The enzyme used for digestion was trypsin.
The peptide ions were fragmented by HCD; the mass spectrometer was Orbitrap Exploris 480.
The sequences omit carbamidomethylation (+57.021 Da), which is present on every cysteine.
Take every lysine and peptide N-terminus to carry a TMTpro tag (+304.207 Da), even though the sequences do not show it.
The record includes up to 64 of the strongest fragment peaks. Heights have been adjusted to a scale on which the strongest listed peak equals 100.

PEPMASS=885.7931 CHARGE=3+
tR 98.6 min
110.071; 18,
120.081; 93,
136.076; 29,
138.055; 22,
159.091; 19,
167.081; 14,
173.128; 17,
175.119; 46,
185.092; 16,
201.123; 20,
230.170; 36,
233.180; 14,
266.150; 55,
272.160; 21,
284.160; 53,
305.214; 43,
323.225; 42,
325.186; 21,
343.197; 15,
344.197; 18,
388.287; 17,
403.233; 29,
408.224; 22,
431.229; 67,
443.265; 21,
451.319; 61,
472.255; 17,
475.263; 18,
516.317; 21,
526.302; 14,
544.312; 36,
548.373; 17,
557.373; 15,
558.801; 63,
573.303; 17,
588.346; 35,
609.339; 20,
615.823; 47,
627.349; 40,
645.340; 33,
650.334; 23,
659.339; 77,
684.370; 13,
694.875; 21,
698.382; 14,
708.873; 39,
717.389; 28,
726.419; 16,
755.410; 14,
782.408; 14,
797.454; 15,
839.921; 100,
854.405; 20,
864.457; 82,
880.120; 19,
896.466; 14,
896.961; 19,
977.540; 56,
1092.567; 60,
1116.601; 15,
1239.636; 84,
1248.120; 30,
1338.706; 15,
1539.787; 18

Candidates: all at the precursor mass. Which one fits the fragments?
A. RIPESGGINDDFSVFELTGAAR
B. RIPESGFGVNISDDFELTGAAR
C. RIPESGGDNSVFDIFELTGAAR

The answer is C. The counts of b and y ions that match are 6 for A, 6 for B and 18 for C.

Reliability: near certain, 99%
Fragment ions:
F immonium 120.081
y1 175.119
int(LTG) 272.160
tag ion 305.214
int(LTGA) 343.197
y5 475.263
b2-NH3 557.373
b8++ 558.801
y6 588.346
b9++ 615.823
b10-H2O++ 650.334
b10++ 659.339
b11++ 708.873
y7 717.389
b12++ 782.408
b13++ 839.921
y8 864.457
precursor-NH3+++ 880.120
b14++ 896.466
b14++ isotope 896.961
y9 977.540
y10 1092.567
b8 1116.601
y11 1239.636
y12 1338.706
y14 1539.787